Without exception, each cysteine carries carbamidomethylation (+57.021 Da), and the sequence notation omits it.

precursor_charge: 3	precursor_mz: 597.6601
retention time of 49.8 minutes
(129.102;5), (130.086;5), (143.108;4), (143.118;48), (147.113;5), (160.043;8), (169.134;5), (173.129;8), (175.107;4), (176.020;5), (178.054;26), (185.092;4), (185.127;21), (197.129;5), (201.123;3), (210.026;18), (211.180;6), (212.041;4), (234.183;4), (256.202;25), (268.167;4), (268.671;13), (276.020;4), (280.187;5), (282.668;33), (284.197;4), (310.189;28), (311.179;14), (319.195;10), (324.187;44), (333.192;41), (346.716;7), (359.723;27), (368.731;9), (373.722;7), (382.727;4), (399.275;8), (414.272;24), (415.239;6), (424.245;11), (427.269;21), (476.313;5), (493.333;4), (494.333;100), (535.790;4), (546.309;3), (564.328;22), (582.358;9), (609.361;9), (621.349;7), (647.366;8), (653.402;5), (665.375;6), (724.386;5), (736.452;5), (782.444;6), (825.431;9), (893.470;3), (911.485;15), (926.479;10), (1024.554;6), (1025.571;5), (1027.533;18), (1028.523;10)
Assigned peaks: 185.13 = y1, 494.33 = y4, 609.36 = y5, 724.39 = y6, 825.43 = y7, 926.48 = y8, 1027.53 = y9, 427.27 = b3, 564.33 = b4, 282.67 = b4^2+, 665.38 = b5, 333.19 = b5^2+, 382.73 = b6^2+, 647.37 = b5-H2O, 324.19 = b5-H2O^2+, 373.72 = b6-H2O^2+, 424.25 = b7-H2O^2+, 399.28 = a3, 169.13 = internal PV-CO, 173.13 = internal TV-CO, 197.13 = internal PV, 201.12 = internal TV
Best match: R[Label:13C(6)15N(4)]IFHTVTTTDDPVIR[Label:13C(6)15N(4)]
Match confidence: 0.99
Modifications: a heavy SILAC label on R1 and a heavy SILAC label on R15 | Theoretical neutral mass: 1789.9590 Da | Precursor error: -0.3 ppm | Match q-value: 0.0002 | Taxon: Homo sapiens

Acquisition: Origin (species): Homo sapiens. Experimental condition: strain: HEK293; material: cells; extract: streptavidin pulldown; silac mix: light naive cells vs heavy SBP-tagged eIF4A1-expressing cells. Protease: trypsin. Spectra were acquired on Q Exactive.